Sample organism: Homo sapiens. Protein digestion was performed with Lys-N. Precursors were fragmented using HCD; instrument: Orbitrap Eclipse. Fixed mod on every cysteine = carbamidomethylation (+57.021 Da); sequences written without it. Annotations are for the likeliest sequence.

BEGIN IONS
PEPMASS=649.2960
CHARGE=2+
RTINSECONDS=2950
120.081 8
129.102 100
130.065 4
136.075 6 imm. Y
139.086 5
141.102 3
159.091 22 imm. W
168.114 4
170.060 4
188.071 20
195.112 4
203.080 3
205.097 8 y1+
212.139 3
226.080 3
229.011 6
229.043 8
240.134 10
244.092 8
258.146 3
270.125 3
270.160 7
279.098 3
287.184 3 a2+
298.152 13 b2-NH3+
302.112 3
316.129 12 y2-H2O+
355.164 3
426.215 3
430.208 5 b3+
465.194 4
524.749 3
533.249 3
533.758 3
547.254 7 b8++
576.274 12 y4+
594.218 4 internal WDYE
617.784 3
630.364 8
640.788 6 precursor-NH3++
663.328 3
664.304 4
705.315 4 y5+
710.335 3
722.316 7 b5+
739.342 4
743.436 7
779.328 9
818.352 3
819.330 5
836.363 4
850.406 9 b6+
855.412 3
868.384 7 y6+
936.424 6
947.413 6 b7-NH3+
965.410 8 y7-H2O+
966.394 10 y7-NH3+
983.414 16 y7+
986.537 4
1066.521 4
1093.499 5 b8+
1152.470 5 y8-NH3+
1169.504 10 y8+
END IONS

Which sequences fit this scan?
1. KWDYEKNEW | 99%

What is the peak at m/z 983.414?
For m/z 983.414, the assignment is y7+: the last 7 residues (DYEKNEW), charge 1+.